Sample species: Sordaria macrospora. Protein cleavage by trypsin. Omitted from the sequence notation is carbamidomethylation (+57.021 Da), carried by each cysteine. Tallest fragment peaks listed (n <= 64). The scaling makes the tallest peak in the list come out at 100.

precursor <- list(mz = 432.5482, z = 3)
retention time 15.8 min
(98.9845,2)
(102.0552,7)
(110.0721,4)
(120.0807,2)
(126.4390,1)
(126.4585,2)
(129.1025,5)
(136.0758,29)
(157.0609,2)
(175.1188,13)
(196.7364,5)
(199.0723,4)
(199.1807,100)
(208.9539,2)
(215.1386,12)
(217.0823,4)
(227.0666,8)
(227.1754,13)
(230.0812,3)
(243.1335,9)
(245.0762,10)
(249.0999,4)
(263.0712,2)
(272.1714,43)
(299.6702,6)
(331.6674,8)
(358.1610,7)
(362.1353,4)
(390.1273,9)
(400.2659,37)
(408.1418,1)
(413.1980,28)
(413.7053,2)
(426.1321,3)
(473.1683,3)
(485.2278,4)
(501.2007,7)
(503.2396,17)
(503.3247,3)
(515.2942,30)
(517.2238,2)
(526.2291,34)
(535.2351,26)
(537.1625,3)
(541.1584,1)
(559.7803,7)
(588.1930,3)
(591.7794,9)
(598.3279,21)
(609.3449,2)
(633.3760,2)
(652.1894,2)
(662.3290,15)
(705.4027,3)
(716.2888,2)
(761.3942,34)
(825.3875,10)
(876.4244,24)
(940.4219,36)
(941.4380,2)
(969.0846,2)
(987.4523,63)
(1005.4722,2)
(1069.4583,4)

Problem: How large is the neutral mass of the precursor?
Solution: By the relation M = (m/z − 1.00728) × 3, M is 1294.623 Da.

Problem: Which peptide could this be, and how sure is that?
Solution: LIEDYM(+15.99)DKPR
Probability correct: 99%

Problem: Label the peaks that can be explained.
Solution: 175.1188: y1, 272.1714: y2, 400.2659: y3, 515.2942: y4, 662.3290: y5, 331.6674: y5(2+), 825.3875: y6, 413.1980: y6(2+), 940.4219: y7, 1069.4583: y8, 535.2351: y8(2+), 591.7794: y9(2+), 227.1754: b2, 598.3279: y5-CH4SO, 299.6702: y5-CH4SO(2+), 761.3942: y6-CH4SO, 876.4244: y7-CH4SO, 526.2291: y8-H2O(2+), 559.7803: y9-CH4SO(2+), 199.1807: a2, 215.1386: internal IE-CO, 217.0823: internal ED-CO, 227.0666: internal ED-H2O, 243.1335: internal IE, 245.0762: internal ED, 263.0712: internal M(+15.99)D, 358.1610: internal IED, 390.1273: internal EDY-H2O, 408.1418: internal EDY, 426.1321: internal DYM(+15.99), 541.1584: internal DYM(+15.99)D, 102.0552: imm E, 136.0758: imm Y

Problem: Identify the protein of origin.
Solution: RBR-type E3 ubiquitin transferase (SMACR_05909, A0A8S8ZU33), residues 105 to 114.

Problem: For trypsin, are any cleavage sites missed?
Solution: Zero missed sites.